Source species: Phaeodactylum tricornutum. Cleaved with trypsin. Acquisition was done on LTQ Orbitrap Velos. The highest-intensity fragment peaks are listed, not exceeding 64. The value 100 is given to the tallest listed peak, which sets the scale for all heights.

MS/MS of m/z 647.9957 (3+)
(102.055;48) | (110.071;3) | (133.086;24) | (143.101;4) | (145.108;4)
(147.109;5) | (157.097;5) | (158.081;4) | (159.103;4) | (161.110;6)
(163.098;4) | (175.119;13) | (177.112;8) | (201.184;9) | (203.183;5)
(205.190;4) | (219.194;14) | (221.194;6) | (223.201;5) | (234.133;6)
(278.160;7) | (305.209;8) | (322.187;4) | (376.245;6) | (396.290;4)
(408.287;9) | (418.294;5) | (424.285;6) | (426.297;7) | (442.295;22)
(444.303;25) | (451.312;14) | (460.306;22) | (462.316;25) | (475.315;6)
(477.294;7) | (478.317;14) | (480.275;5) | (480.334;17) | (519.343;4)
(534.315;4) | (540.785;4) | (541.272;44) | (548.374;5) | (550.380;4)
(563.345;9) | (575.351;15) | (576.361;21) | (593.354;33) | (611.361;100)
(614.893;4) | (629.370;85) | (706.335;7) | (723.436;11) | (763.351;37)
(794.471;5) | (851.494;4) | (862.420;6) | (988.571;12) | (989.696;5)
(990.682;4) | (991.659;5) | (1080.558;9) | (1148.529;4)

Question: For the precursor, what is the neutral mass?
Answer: It comes to 1940.965 Da, via (m/z − 1.00728) × 3.

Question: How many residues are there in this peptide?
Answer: 16 residues long.

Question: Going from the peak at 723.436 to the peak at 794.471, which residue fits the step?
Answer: The gap comes to 71.035. The residue that fits is alanine (A), residue mass 71.037.

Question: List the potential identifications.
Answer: [+304.2054]-TAVFAGNDVGGTC[+57.0215]VNR
Conf.: 0.99

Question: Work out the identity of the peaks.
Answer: [(763.351, "y7"), (576.361, "b3"), (175.119, "y1"), (723.436, "b4"), (1080.558, "b8"), (477.294, "b2"), (706.335, "y6"), (862.420, "y8"), (794.471, "b5"), (548.374, "a3"), (851.494, "b6")]

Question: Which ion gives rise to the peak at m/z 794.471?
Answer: For m/z 794.471, the assignment is b5: the first 5 residues (TAVFA), charge 1+.

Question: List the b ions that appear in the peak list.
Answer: b2, b3, b4, b5, b6 and b8.

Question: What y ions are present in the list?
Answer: y1, y6, y7 and y8.

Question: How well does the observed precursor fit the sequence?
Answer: With a calculated m/z of 647.9966, the error comes to -1.5 ppm.